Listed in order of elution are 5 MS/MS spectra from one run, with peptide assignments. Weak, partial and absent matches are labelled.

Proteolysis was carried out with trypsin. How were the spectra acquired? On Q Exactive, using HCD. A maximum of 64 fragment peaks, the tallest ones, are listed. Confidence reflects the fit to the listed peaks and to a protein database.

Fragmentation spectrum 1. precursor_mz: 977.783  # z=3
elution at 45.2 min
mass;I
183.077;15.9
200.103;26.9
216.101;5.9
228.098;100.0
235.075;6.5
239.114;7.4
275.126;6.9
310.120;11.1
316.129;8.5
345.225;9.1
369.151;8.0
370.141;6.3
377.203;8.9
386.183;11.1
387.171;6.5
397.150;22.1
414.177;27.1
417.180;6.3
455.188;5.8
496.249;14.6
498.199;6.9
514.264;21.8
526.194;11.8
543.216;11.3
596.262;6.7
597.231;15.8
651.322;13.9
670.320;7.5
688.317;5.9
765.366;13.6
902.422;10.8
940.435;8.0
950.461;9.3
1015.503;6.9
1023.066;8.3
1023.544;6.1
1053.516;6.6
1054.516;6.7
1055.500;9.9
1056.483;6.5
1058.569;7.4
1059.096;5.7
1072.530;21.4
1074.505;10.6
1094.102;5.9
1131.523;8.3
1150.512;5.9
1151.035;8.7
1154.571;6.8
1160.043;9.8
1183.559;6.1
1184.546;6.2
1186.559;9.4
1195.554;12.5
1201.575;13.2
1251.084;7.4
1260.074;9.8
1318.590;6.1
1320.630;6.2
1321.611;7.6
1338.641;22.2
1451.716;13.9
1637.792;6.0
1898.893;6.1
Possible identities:
  (+26)-SNWEAGNTFTC(cam)SVLHEGLHNHHTEK: 80%
Assigned peaks:
200.103: a2
228.098: b2
239.114: int HT
275.126: int HH
316.129: int WE
377.203: y3
386.183: a3
397.150: b3-NH3
414.177: b3
496.249: y4-H2O
514.264: y4
526.194: b4-NH3
543.216: b4
597.231: b5-NH3
651.322: y5
765.366: y6
902.422: y7
1015.503: y8
1054.516: y9-H2O
1055.500: y9-NH3
1072.530: y9
1151.035: y20-NH3²⁺
1183.559: y10-H2O
1184.546: y10-NH3
1201.575: y10
1320.630: y11-H2O
1321.611: y11-NH3
1338.641: y11
1451.716: y12
1898.893: y16

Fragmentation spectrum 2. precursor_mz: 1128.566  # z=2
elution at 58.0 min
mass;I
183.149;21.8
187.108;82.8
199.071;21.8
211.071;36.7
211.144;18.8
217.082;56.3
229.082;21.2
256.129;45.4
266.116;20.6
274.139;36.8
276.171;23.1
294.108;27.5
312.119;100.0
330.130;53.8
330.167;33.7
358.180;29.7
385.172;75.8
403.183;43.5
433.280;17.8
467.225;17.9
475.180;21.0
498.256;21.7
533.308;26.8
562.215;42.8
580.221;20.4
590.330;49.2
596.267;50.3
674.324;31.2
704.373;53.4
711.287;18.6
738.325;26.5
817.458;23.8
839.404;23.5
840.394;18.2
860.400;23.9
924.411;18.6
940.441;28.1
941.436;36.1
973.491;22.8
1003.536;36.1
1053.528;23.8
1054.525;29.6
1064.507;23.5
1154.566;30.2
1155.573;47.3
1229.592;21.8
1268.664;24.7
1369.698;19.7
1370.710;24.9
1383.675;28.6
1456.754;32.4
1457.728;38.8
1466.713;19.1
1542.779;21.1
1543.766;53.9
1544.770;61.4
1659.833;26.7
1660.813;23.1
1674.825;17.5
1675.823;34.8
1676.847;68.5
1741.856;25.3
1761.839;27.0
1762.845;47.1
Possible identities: not identified

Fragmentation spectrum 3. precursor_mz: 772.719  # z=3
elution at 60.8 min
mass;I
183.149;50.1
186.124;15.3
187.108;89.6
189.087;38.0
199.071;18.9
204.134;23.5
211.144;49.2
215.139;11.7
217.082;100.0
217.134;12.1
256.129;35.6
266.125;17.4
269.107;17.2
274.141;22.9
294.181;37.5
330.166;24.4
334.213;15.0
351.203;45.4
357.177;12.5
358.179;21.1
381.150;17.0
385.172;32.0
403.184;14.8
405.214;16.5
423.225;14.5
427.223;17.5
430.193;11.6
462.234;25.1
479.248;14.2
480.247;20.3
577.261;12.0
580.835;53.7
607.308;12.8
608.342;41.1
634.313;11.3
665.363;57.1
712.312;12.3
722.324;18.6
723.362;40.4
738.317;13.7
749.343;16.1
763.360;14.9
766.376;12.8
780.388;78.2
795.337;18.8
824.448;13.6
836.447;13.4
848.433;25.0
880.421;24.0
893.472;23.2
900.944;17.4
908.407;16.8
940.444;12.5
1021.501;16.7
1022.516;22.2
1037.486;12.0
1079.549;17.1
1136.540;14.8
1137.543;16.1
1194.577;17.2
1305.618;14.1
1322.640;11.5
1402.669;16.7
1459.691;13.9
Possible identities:
  SVSELPIMHQDWLNGK(cm)EFK: 50%
Assigned peaks:
187.108: b2
256.129: b3-H2O
274.141: b3
294.181: y2
330.166: int SEL
381.150: int HQD
385.172: b4-H2O
403.184: b4
405.214: y3-H2O
423.225: y3
479.248: int PIMH
763.360: y6-NH3
780.388: y6
893.472: y7
900.944: y14²⁺
1079.549: y8
1194.577: y9
1305.618: y10-NH3
1322.640: y10
1459.691: y11

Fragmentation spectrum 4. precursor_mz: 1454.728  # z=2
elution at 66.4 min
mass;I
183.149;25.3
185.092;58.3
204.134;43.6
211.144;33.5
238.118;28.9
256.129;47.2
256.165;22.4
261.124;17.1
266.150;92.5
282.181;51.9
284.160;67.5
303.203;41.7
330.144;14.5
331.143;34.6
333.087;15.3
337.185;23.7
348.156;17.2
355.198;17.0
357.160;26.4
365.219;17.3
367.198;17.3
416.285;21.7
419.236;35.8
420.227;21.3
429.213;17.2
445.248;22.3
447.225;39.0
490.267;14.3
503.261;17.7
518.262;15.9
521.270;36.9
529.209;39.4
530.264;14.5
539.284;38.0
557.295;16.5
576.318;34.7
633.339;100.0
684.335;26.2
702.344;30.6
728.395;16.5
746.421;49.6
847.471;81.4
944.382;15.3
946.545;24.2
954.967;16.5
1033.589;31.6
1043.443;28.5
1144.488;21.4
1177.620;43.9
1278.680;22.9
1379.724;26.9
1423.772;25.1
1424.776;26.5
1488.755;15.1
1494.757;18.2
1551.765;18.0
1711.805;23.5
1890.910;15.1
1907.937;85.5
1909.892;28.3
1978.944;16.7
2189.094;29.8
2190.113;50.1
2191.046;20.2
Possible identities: no peptide assigned

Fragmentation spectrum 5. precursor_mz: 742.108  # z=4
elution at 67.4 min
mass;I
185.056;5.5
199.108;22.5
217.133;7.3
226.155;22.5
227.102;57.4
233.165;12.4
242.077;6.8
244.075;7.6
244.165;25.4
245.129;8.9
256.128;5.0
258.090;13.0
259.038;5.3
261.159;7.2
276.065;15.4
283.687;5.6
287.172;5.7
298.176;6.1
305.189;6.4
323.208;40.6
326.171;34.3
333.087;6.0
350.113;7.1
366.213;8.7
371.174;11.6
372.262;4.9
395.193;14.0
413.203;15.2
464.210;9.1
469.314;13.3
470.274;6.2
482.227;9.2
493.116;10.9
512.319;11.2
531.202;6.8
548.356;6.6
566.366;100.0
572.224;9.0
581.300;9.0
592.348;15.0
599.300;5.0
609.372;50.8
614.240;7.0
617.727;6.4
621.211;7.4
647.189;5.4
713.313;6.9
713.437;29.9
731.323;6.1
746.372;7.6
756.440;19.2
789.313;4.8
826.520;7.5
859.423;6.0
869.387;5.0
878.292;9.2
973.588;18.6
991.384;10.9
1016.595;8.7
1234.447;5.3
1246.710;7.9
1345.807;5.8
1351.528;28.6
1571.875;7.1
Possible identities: unassigned